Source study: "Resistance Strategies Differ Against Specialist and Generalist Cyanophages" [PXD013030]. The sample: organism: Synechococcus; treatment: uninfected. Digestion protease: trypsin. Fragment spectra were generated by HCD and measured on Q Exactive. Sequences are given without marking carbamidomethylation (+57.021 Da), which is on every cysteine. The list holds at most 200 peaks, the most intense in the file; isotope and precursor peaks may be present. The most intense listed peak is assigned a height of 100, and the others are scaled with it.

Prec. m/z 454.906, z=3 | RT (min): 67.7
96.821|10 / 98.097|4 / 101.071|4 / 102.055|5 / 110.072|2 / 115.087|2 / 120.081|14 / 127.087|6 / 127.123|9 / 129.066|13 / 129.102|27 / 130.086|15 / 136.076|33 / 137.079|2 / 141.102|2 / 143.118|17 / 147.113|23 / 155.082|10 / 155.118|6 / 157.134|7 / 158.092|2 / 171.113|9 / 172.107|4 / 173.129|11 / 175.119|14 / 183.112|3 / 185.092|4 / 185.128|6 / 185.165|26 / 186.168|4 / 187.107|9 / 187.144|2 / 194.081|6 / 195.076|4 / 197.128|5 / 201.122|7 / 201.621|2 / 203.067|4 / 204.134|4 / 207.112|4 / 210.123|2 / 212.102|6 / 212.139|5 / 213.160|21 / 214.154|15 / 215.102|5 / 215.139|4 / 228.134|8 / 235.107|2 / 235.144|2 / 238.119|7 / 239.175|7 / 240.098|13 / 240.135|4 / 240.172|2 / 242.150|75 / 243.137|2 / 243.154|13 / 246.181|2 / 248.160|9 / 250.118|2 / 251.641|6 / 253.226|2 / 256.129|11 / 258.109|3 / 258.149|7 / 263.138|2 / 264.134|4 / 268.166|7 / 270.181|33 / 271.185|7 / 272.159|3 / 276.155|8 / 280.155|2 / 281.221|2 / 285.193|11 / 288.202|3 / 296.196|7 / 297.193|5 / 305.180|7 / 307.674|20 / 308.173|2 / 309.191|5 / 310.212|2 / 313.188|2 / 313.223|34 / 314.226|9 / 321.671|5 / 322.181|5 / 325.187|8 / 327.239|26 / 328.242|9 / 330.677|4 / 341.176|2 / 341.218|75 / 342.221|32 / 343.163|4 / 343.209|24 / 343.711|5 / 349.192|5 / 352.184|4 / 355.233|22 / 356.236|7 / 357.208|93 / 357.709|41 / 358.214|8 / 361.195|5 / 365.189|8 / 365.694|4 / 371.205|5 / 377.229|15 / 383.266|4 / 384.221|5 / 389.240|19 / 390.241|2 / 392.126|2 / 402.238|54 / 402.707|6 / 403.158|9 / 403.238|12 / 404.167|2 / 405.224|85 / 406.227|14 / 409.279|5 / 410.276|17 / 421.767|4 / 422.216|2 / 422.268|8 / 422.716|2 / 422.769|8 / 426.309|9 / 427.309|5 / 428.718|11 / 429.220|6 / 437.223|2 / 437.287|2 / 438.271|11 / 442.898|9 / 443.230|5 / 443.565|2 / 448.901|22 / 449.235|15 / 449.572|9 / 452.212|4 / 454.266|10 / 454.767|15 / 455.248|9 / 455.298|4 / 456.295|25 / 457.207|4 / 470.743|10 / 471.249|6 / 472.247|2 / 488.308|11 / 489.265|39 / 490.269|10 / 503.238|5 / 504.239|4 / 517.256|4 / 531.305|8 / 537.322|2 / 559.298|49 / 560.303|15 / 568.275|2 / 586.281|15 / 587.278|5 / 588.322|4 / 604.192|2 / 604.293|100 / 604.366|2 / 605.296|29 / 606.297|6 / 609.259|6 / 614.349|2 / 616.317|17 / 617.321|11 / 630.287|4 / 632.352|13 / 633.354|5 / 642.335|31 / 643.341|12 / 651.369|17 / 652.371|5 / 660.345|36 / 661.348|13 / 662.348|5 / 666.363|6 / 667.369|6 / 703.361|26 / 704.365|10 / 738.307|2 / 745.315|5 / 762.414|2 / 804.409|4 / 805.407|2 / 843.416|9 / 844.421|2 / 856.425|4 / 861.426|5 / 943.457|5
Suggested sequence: RTFPGTVDSPGTK
Probability: 99%
Also possible: none
Mods: none
Chemical formula: C59H95N17O20
Share of listed intensity explained: 40%
Measured neutral mass: 1361.696 Da
Peaks accounted for: imm F 120.08; y(1)-H2O 129.10; y(1)-NH3 130.09; y(1) 147.11; y(4)^2 201.62; int PGT-H2O 238.12; y(2) 248.16; b(4)^2 251.64; int PGT 256.13; b(5)^2 280.16; y(3) 305.18; b(6)-H2O^2 321.67; b(6)^2 330.68; int SPGT 343.16; y(7)^2 352.18; b(7)-H2O^2 371.21; a(3) 377.23; y(4)-H2O 384.22; y(4) 402.24; y(8)^2 402.71; y(4) isotope 403.24; b(3) 405.22; b(3) isotope 406.23; y(9)-H2O^2 422.22; y(9)-H2O^2 isotope 422.72; b(8)-H2O^2 428.72; b(8)-H2O^2 isotope 429.22; p-H2O^3 448.90; p-H2O^3 isotope 449.24; p-H2O^3 2nd isotope 449.57; y(10)-H2O^2 470.74; y(10)-H2O^2 isotope 471.25; y(5) 489.27; y(5) isotope 490.27; a(5) 531.31; b(5) 559.30; b(5) isotope 560.30; y(6)-H2O 586.28; y(6) 604.29; y(6) isotope 605.30; y(6) 2nd isotope 606.30; a(6) 632.35; a(6) isotope 633.35; b(6)-H2O 642.34; b(6)-H2O isotope 643.34; b(6) 660.35; b(6) isotope 661.35; b(6) 2nd isotope 662.35; y(7) 703.36; y(7) isotope 704.37; y(8) 804.41; y(8) isotope 805.41; y(9)-H2O 843.42; y(9)-H2O isotope 844.42; b(8)-H2O 856.43; y(9) 861.43; b(9)-H2O 943.46